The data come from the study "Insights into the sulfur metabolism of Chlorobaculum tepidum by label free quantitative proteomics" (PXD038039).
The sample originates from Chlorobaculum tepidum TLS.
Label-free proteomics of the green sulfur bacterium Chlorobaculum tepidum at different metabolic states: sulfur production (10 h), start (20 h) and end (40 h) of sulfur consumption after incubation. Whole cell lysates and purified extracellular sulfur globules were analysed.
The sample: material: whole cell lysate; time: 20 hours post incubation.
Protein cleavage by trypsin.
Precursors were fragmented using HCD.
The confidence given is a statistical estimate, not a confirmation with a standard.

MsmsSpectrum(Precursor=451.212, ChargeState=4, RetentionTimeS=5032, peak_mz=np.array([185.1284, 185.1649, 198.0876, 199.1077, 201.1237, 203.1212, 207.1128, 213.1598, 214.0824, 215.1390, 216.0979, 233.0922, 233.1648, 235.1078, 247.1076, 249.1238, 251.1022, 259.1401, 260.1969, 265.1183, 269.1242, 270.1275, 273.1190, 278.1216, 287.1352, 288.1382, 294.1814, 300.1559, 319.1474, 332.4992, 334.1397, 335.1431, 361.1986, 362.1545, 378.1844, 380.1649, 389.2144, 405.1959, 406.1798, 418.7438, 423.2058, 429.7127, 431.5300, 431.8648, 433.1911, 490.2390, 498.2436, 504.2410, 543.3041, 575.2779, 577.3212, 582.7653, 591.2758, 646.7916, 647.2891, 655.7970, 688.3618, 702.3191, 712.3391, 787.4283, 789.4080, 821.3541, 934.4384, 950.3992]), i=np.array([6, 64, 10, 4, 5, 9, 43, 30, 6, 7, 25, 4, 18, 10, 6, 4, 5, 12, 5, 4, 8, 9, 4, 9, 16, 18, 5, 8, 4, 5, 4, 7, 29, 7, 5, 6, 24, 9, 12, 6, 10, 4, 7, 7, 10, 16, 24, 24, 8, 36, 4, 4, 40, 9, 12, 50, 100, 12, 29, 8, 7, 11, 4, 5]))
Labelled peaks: 361.1986 y2+ | 490.2390 y3+ | 702.3191 y5+ | 429.7127 y6++ | 498.2436 y7++ | 332.4992 y7+++ | 591.2758 y9++ | 655.7970 y10++ | 712.3391 y11++ | 582.7653 y9-NH3++ | 646.7916 y10-H2O++ | 647.2891 y10-NH3++ | 214.0824 b3-H2O+ | 300.1559 int(IEG)
Top hit: GSSFIEGEHRPDEWR (99%)
Modifications: none
Intensity explained: 27%
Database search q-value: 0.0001
Organism: Chlorobaculum tepidum
Precursor neutral mass: 1800.819 Da
Order not fixed by the main ion series: G1-F4, G7-E8, P11-D12, W14-R15
Probably mixed in: LVLADVDR (2+), giving 213.1598 b2+ | 389.2144 y3+ | 504.2410 y4+ | 575.2779 y5+ | 688.3618 y6+ | 787.4283 y7+